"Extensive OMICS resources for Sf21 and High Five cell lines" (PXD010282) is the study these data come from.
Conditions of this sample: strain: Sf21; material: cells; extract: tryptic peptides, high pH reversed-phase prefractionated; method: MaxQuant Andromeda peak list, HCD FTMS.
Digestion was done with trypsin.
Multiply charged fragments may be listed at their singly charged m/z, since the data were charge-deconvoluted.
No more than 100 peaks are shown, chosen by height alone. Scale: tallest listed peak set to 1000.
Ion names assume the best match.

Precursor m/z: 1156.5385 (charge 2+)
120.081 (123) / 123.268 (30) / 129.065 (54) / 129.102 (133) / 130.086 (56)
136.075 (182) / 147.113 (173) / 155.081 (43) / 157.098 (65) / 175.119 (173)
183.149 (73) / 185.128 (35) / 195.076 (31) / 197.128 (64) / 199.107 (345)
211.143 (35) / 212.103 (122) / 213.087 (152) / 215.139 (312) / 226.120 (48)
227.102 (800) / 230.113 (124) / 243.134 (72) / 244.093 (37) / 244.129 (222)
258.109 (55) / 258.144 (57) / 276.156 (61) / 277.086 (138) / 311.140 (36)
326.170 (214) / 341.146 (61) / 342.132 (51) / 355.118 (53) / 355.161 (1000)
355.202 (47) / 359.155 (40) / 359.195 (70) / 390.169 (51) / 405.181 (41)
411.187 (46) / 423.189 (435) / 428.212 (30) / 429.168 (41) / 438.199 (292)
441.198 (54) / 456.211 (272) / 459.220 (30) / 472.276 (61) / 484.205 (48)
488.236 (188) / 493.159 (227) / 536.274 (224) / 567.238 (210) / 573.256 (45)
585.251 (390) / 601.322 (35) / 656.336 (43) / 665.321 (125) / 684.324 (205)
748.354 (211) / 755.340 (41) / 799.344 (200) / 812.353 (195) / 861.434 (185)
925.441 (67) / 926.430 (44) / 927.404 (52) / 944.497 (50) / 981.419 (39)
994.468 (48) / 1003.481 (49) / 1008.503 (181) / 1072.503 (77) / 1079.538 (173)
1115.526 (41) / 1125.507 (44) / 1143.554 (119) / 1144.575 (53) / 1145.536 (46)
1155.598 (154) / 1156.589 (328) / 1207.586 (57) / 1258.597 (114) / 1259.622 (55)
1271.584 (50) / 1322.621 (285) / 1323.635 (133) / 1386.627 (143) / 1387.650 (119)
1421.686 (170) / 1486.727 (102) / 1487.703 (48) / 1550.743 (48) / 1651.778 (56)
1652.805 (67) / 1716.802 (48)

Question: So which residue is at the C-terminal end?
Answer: Lysine, symbol K.

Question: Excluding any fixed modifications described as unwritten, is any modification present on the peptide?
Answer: Yes (oxidation on M14 and oxidation on M17).

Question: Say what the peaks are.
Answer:
  120.08 F immonium
  129.10 y(1)-H2O
  130.09 y(1)-NH3
  147.11 y(1)
  215.14 a(2)
  243.13 b(2)
  258.14 y(2)-H2O
  276.16 y(2)
  341.15 int. EQT-H2O
  355.16 int. PEQ
  359.16 int. EQT
  359.20 y(3)-CH4SO
  390.17 int. LM(+15.99)E
  405.18 y(3)-H2O
  423.19 y(3)
  456.21 int. PEQT
  472.28 y(4)-CH4SO
  536.27 y(4)
  585.25 int. PEQTE
  601.32 y(5)-CH4SO
  665.32 y(5)
  684.32 int. PEQTEV
  748.35 y(6)-CH4SO
  799.34 y(13)-NH3++
  812.35 y(6)
  861.43 y(7)-CH4SO
  925.44 y(7)
  926.43 b(8)
  1008.50 y(8)-CH4SO
  1072.50 y(8)
  1079.54 y(9)-CH4SO
  1143.55 y(9)
  1271.58 y(10)
  1322.62 y(11)-CH4SO
  1323.64 y(11)-CH4SO 13C
  1386.63 y(11)
  1387.65 b(12)
  1550.74 y(13)-CH4SO
  1651.78 y(14)-CH4SO

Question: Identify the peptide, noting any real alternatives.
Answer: EIPEQTEVDQAFLM(+15.99)EIM(+15.99)EK, 0.99

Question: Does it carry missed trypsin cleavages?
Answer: Zero.

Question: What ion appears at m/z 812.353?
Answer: That's y(6) at m/z 812.353, in other words the last 6 residues (MEIMEK), charge 1+.

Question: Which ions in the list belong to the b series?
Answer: b2, b8 and b12.